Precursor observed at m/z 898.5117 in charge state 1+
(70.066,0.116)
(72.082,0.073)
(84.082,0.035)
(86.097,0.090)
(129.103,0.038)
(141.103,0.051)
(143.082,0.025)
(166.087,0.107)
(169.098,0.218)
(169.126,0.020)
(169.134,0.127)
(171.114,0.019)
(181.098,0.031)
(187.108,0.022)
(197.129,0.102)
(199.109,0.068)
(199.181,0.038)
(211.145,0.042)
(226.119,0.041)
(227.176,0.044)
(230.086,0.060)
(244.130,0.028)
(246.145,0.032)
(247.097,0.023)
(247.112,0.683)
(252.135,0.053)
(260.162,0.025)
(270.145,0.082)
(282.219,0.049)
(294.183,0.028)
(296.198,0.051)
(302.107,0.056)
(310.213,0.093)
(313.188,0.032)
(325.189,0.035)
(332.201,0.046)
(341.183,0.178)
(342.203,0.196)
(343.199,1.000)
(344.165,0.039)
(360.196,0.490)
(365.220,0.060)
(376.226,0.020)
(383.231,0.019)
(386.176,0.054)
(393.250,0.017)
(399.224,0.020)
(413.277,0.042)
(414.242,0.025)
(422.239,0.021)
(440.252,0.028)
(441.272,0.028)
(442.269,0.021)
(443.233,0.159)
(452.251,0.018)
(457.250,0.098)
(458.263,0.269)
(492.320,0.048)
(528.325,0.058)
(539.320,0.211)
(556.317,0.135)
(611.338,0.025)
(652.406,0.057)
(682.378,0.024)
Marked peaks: 246.145 = y3 | 343.199 = y4 | 442.269 = y5 | 539.320 = y6 | 652.406 = y7 | 247.112 = b2 | 360.196 = b3 | 457.250 = b4 | 556.317 = b5 | 325.189 = y4-H2O | 296.198 = b3-CH4SO | 393.250 = b4-CH4SO | 492.320 = b5-CH4SO | 332.201 = a3 | 528.325 = a5 | 141.103 = internal-PA-CO | 169.098 = internal-PA | 169.134 = internal-PV-CO | 197.129 = internal-PV | 211.145 = internal-IP | 226.119 = internal-PAG | 294.183 = internal-PVP | 310.213 = internal-IPV | 365.220 = internal-PVPA | 422.239 = internal-PVPAG | 70.066 = immonium P | 72.082 = immonium V | 86.097 = immonium L/I
Leading candidate: VM(ox)IPVPAGV [firm]
Calculated monoisotopic mass: 897.4994 Da; Precursor error: +5.6 ppm; Share of listed intensity explained: 67%; Backbone bonds with an ion: 5 of 8; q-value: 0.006; Taxon: Homo sapiens; Order not shown by the fragments: V1-M2, A7-V9

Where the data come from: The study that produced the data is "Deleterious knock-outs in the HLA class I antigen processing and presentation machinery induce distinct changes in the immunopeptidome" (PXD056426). The sample comes from Homo sapiens. Recorded for this sample: strain: HAP1; material: cultured cells; extract: HLA class I immunopeptides (W6/32 immunoprecipitation). Protease: none. Setup: Q Exactive HF, HCD.